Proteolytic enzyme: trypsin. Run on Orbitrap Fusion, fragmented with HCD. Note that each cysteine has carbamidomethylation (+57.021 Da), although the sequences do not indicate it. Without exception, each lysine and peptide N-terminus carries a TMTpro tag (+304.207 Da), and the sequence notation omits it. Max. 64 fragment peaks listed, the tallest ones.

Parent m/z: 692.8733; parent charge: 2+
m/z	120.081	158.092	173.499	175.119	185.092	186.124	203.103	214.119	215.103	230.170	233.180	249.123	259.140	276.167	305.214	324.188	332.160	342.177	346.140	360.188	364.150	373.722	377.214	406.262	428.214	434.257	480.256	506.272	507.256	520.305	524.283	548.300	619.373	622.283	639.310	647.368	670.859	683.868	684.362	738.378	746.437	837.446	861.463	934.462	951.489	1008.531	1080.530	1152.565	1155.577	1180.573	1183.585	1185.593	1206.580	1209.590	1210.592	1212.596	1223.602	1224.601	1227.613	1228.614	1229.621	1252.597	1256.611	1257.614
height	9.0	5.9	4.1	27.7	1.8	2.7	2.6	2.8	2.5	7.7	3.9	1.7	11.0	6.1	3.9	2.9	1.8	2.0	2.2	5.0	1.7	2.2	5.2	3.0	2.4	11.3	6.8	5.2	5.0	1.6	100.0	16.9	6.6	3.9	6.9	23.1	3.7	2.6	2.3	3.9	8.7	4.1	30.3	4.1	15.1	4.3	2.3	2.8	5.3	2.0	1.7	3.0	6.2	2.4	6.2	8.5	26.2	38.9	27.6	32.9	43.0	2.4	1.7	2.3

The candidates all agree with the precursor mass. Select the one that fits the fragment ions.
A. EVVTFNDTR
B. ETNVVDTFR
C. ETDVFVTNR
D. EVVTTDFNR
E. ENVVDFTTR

ENVVDFTTR, choice E. How many b and y ions match? 4 for A, 3 for B, 3 for C, 3 for D and 14 for E.

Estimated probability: 99%
Peak annotations: 120.08: imm. F, 158.09: y1-NH3, 175.12: y1, 185.09: internal TT-H2O, 186.12: internal NV-CO, 203.10: internal TT, 214.12: internal NV, 215.10: internal VD, 249.12: internal FT, 259.14: y2-NH3, 276.17: y2, 305.21: intact tag, 346.14: internal DFT-H2O, 360.19: y3-NH3, 364.15: internal DFT, 377.21: y3, 406.26: a1, 428.21: internal NVVD, 434.26: b1, 506.27: y4-H2O, 507.26: y4-NH3, 520.31: a2, 524.28: y4, 548.30: b2, 619.37: a3, 622.28: y5-NH3, 639.31: y5, 647.37: b3, 683.87: prec-H2O^2, 684.36: prec-NH3^2, 738.38: y6, 746.44: b4, 837.45: y7, 861.46: b5, 934.46: y8-NH3, 951.49: y8, 1008.53: b6